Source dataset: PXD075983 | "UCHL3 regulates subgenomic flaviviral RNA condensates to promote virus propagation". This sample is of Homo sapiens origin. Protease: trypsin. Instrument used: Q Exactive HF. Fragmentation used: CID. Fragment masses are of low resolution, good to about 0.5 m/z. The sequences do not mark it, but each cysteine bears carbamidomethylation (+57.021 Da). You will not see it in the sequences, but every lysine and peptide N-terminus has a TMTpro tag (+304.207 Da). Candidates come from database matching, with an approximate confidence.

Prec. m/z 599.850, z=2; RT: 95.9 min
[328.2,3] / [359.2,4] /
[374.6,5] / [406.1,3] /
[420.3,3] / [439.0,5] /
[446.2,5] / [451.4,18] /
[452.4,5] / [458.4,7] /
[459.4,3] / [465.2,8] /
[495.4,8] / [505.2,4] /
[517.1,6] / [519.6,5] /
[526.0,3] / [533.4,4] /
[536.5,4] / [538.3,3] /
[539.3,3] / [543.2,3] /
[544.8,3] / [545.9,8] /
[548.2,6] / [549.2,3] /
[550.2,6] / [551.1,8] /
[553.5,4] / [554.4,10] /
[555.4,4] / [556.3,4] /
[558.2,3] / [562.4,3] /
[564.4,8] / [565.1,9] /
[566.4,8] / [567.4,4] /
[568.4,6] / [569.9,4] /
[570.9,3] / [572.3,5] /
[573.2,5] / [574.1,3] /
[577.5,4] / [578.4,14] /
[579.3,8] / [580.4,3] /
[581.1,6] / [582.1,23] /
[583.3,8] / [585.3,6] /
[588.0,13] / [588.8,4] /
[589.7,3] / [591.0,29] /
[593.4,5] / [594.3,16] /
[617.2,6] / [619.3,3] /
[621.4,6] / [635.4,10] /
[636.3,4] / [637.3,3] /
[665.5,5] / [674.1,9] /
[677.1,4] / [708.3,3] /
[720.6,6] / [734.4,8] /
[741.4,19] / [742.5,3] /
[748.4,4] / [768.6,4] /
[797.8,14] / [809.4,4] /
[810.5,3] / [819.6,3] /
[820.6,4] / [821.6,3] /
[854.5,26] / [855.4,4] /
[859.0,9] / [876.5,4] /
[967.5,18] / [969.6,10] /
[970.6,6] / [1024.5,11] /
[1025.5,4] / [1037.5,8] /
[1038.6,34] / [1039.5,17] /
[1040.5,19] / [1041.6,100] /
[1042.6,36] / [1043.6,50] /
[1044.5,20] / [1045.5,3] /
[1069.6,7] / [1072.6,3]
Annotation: y4 458.4, y5 621.4, y6 734.4, b1 465.2, b2 578.4, b3 741.4, b4 854.5, b5 967.5, b6 1024.5, y3-17 328.2, precursor-18^2 591.0, y4 isotope 459.4, b3 isotope 742.5, b4 isotope 855.4, b6 isotope 1025.5
Call: CLYLIGR (likely)
Neutral mass: 1197.685 Da